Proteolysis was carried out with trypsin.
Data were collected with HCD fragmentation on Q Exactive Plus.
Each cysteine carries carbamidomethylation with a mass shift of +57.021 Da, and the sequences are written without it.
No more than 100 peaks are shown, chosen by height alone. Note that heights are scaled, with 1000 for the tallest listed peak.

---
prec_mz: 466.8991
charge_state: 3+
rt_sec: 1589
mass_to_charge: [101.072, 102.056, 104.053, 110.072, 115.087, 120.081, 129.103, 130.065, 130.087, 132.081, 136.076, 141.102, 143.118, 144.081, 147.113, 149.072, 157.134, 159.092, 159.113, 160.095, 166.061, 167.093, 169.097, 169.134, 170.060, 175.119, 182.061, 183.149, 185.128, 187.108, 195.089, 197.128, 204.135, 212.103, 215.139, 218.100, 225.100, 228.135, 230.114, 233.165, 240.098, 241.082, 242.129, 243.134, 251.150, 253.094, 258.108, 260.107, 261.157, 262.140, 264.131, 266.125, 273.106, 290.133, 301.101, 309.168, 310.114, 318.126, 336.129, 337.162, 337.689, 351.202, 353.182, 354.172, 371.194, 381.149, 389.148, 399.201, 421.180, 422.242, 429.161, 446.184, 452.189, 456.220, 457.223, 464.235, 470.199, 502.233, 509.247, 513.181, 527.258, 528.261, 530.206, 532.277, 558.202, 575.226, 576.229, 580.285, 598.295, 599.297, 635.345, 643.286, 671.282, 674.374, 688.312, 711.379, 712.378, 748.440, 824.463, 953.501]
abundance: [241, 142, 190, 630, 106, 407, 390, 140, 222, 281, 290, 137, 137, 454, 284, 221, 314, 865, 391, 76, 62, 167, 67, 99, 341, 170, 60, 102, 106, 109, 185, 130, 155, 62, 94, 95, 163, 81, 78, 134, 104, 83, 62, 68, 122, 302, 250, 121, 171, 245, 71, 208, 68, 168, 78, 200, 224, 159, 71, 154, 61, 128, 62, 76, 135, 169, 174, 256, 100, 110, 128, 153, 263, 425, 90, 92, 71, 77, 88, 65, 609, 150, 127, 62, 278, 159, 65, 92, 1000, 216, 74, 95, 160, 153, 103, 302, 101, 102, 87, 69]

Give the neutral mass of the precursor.
The value is 1397.675 Da, the product of (m/z − 1.00728) and 3.

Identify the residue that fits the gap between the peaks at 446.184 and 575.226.
Spacing 129.042 -> glutamate (E), residue mass 129.043.

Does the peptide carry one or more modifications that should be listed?
The answer is no.

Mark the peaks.
147.11 y1 +K, 262.14 y2 +D, 399.20 y3 +H, 456.22 y4 +G, 527.26 y5 +A, 264.13 y5++, 598.30 y6 +A, 711.38 y7 +L, 824.46 y8 +L, 953.50 y9 +E, 318.13 b2 +WM, 446.18 b3 +Q, 575.23 b4 +E, 688.31 b5 +L, 129.10 y1-H2O, 130.09 y1-NH3, 509.25 y5-H2O, 580.29 y6-H2O, 532.28 y10-H2O++, 429.16 b3-NH3, 558.20 b4-NH3, 671.28 b5-NH3, 290.13 a2, 266.13 int AGH, 310.11 int GHD, 337.16 int AAGH, 353.18 int QEL-H2O, 371.19 int QEL, 381.15 int AGHD, 389.15 int MQE, 502.23 int MQEL, 101.07 imm Q, 102.06 imm E, 104.05 imm M, 110.07 imm H, 159.09 imm W, 160.10 imm W M+1, 457.22 y4 M+1, 528.26 y5 M+1, 576.23 b4 M+1, 599.30 y6 M+1, 712.38 y7 M+1

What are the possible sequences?
WMQELLAAGHDK (firm)

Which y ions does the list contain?
y1, y2, y3, y4, y5, y6, y7, y8 and y9.

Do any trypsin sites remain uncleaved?
No missed cleavages.